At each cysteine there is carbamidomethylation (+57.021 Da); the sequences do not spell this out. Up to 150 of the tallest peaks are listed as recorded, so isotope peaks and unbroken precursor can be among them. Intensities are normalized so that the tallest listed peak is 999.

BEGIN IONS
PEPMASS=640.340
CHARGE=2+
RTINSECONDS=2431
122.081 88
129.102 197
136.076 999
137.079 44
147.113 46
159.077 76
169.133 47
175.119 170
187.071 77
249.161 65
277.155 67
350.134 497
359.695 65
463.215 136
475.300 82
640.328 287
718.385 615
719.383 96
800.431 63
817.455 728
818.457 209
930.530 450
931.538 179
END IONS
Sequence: DAYLVNEATKR [good]
Mods: none | Formula: C55H90N16O19 | Bond coverage: 6 of 10 | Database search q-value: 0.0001 | From protein: Annexin (AN35, A0A3Q7G528) | Protein positions: 88-98 | Protein's organism: Solanum lycopersicum | Residues whose order the peaks leave open: D1-A2, N6-E7, A8-K10
What each peak is: 136.076 imm. Y, 137.079 imm. Y+i, 159.077 a2, 175.119 y1, 187.071 b2, 249.161 internal-YL-28, 277.155 internal-YL, 350.134 b3, 359.695 y6(2+), 463.215 b4, 475.300 y4, 718.385 y6, 719.383 y6+i, 800.431 y7-17, 817.455 y7, 818.457 y7+i, 930.530 y8, 931.538 y8+i

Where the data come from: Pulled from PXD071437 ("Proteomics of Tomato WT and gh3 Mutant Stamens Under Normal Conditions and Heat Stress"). Sample: Solanum lycopersicum. Recorded for this sample: strain: Micro-Tom; material: stamens from 10 mm floral buds. The digest was prepared with trypsin. These spectra were measured on Q Exactive.